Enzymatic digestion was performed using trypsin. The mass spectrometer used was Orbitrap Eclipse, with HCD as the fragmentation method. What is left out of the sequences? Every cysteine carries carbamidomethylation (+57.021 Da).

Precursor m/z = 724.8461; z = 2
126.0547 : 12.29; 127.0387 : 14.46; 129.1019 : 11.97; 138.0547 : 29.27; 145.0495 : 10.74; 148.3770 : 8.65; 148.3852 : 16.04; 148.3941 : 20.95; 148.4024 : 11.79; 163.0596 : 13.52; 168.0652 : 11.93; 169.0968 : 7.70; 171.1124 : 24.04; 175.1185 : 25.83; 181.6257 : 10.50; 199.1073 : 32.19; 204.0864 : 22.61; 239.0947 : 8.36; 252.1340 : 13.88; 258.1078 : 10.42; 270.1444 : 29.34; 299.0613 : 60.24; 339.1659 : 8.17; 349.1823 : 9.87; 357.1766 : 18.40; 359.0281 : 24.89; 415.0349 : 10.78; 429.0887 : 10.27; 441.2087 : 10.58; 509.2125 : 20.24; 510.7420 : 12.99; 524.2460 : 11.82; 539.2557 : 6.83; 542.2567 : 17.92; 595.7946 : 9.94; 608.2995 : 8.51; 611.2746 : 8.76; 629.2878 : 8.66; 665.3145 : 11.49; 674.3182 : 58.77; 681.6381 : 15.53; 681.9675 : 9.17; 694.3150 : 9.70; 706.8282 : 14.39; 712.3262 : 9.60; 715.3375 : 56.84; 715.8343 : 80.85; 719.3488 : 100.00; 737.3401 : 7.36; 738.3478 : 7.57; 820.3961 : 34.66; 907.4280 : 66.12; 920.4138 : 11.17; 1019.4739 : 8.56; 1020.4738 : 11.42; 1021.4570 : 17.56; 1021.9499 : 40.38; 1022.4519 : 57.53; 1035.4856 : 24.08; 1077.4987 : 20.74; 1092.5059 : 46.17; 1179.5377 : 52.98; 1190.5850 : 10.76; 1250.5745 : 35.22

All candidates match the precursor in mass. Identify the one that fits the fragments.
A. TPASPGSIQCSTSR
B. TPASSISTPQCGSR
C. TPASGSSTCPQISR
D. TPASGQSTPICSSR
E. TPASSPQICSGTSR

The answer is D. b and y ions matched in the spectrum: 8 for A, 8 for B, 9 for C, 16 for D and 8 for E.

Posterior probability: 0.99
Fragment matches: y(1) (175.1185); y(3) (349.1823); y(4) (509.2125); y(6) (719.3488); y(7) (820.3961); y(8) (907.4280); y(9) (1035.4856); y(10) (1092.5059); y(11) (1179.5377); y(12) (1250.5745); y(13) 2+ (674.3182); b(2) (199.1073); b(3) (270.1444); b(4) (357.1766); b(6) (542.2567); b(7) (629.2878); y(13)-H2O 2+ (665.3145); b(3)-H2O (252.1340); b(4)-H2O (339.1659); b(6)-H2O (524.2460); b(7)-H2O (611.2746); b(8)-H2O (712.3262); a(2) (171.1124); prec-H2O 2+ (715.8343); int. PA (169.0968); int. PASGQ (441.2087)